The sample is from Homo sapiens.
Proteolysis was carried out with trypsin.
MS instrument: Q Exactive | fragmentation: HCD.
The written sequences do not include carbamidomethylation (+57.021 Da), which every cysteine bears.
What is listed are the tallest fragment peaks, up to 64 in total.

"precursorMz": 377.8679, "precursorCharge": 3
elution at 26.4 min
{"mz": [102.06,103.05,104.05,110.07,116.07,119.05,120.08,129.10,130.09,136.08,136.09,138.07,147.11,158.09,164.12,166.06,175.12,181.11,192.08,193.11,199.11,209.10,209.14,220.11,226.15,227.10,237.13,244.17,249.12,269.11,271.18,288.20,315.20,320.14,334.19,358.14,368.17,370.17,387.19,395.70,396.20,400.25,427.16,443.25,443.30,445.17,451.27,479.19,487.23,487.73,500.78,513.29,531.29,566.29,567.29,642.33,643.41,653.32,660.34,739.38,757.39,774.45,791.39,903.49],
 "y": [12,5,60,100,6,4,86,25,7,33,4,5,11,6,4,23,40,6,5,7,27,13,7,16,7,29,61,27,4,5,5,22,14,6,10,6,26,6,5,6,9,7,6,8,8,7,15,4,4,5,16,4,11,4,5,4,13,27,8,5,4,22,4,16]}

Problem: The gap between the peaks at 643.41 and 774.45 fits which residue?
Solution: That is a gap of 131.04, so it matches methionine (M) (residue mass 131.04).

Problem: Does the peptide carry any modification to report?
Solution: No reportable modification.

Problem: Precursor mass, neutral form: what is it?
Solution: Neutral mass = 3 × (m/z − 1.00728) = 1130.582 Da.

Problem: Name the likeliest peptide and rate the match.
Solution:
1. MPEMSIKAPK (confidence 0.99)

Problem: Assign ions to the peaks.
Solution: {"immonium E": 102.06, "immonium M": 104.05, "y1-H2O": 129.10, "y1-NH3": 130.09, "y1": 147.11, "y2-H2O": 226.15, "y2": 244.17, "y3": 315.20, "y9+++": 334.19, "b3": 358.14, "SIKA internal": 400.25, "y8-H2O++": 443.25, "y4": 443.30, "PEMS internal": 445.17, "y9++": 500.78, "prec++": 566.29, "y6": 643.41, "y7": 774.45, "y8": 903.49}